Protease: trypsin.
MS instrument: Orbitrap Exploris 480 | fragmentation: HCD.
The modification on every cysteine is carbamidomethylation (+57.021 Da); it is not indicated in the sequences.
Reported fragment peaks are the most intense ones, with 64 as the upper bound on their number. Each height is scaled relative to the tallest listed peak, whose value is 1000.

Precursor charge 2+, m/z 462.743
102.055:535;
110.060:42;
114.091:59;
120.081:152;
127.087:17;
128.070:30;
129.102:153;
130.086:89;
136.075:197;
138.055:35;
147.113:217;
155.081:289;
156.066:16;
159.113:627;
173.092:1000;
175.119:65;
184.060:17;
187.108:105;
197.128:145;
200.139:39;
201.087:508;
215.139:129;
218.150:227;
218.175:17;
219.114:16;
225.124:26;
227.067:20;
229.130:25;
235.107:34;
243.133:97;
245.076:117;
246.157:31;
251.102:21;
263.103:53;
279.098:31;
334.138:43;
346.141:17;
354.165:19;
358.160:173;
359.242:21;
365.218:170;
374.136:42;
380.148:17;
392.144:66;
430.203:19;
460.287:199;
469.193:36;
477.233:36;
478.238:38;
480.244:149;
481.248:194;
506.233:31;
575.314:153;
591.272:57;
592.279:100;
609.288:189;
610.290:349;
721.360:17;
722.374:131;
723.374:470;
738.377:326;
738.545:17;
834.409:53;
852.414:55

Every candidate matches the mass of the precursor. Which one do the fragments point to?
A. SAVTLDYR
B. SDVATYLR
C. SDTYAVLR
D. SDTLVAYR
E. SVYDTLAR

Result: E, SVYDTLAR. Count of matched b and y ions: 1 for A, 1 for B, 1 for C, 1 for D and 7 for E.

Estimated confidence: very high
Peaks accounted for: y1+ +R at 175.119, y2+ +A at 246.157, y3+ +L at 359.242, y4+ +T at 460.287, y5+ +D at 575.314, y6+ +Y at 738.377, b2+ +SV at 187.108, y2-NH3+ at 229.130, a2+ at 159.113, int YDT at 380.148, immonium Y at 136.075
Probable second peptide in the scan: AEIEDFAK (2+), giving y1+ at 147.113, b2+ at 201.087, y2+ at 218.150, y3+ at 365.218, y4+ at 480.244, y5+ at 609.288, y6+ at 722.374